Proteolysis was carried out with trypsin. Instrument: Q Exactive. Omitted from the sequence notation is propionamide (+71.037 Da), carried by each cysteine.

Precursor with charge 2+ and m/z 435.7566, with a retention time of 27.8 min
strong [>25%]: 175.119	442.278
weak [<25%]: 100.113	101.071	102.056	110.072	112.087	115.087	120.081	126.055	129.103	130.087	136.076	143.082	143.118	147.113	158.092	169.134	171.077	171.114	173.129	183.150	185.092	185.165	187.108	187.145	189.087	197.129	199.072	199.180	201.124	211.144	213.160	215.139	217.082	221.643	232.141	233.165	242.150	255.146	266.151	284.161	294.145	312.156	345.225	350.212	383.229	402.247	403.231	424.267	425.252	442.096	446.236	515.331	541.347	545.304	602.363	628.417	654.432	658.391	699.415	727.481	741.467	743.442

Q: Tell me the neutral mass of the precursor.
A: Applying (m/z − 1.00728) × 2 yields 869.499 Da.

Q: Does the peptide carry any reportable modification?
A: No, none to report.

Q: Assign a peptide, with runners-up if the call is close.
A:
- ESIVPLGR 0.99

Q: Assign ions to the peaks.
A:
a1 102.056
R-NH3 immonium 112.087
internal LG-CO 143.118
y1-NH3 158.092
internal VP-CO 169.134
internal LG 171.114
internal SI-CO 173.129
y1 175.119
internal PL-CO 183.150
internal IV-CO 185.165
a2 189.087
internal VP 197.129
b2-H2O 199.072
internal SI 201.124
internal PL 211.144
internal IV 213.160
b2 217.082
y4 2+ 221.643
y2 232.141
b3-H2O 312.156
y3 345.225
y4-H2O 424.267
y4-NH3 425.252
y4 442.278
y5 541.347
y6 654.432
y7 741.467

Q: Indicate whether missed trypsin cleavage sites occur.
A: None.

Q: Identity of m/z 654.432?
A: The peak at m/z 654.432 is assigned to y6, which represents the last 6 residues (IVPLGR), charge 1+.

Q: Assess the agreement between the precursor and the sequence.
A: theoretical_mz=435.7558; error=+1.8 ppm.